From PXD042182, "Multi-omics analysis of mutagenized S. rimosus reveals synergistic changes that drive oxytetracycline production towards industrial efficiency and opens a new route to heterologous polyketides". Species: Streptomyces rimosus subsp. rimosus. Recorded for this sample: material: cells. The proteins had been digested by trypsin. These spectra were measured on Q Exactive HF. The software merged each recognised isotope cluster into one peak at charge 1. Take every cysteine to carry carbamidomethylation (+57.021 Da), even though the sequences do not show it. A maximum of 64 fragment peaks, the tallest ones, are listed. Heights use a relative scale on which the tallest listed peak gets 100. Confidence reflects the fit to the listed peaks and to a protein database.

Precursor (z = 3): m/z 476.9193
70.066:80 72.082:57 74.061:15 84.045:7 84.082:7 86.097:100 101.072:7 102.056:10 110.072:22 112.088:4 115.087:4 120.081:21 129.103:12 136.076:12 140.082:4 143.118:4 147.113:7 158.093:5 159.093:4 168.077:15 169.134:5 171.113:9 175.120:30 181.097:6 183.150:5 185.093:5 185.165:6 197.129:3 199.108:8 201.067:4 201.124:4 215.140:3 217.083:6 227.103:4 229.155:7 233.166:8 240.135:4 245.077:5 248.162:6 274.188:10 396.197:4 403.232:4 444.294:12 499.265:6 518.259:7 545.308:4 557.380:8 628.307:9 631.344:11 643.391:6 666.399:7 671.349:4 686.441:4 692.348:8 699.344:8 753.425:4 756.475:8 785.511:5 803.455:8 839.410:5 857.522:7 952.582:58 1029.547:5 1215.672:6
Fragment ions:
| m/z | ion |
|---|---|
| 175.120 | y1+ +R |
| 274.188 | y2+ +V |
| 403.232 | y3+ +E |
| 518.259 | y4+ +D |
| 631.344 | y5+ +L |
| 499.265 | b5+ |
| 628.307 | b6+ +E |
| 699.344 | b7+ +A |
| 158.093 | y1-NH3+ |
| 671.349 | a7+ |
| 72.082 | Imm-V |
| 84.045 | Imm-E-H2O |
| 86.097 | Imm-L/I |
| 102.056 | Imm-E |
| 112.088 | Imm-R-NH3 |
Match: RAGVDEAVLDEVR (very strong)
Modifications: none | Precursor mass error: -0.5 ppm | Intensity explained: 37% | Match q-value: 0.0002 | Protein's organism: Streptomyces rimosus | Residues whose order the peaks leave open: R1-D5